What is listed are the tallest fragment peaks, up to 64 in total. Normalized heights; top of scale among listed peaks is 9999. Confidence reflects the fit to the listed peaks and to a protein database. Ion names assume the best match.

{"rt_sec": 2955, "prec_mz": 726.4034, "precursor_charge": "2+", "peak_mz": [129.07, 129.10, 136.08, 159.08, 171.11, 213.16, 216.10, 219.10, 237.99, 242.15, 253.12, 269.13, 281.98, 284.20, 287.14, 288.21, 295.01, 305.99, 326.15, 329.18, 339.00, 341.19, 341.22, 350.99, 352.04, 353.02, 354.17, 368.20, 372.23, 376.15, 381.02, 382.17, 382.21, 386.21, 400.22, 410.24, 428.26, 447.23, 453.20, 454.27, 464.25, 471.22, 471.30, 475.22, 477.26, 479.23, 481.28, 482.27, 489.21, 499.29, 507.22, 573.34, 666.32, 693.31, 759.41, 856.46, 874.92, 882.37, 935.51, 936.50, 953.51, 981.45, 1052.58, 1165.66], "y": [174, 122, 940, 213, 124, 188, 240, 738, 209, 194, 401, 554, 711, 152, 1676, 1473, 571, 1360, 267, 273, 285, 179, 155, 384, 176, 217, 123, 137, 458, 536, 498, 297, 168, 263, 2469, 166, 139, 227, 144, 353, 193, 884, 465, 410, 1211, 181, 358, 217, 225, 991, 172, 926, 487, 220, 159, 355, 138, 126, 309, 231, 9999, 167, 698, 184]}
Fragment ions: y2 at 288.21, y5 at 573.34, y7 at 759.41, y8 at 856.46, y9 at 953.51, y9++ at 477.26, y10 at 1052.58, y11 at 1165.66, b2 at 159.08, b3 at 287.14, b4 at 400.22, b5 at 499.29, y3-NH3 at 386.21, b3-H2O at 269.13, b4-H2O at 382.21, b5-H2O at 481.28, b5-NH3 at 482.27, a4 at 372.23, a5 at 471.30, IG internal at 171.11, LV internal at 213.16, SQ internal at 216.10, QL internal at 242.15, SQL internal at 329.18, QLV internal at 341.22
Match: ASQLVPPADIGDLR (confidence 99%)
Elemental formula: C63H106N18O21
Monoisotopic mass: 1450.7780 Da
Precursor error: +9.8 ppm
Intensity explained: 64%
Protein: Putative inactive phosphatidylinositol 4-kinase alpha-like protein P1 (PI4KAP1, Q8N8J0)
Position in protein: 166-179

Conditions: The sample was prepared from Homo sapiens. Fragmentation was carried out by HCD.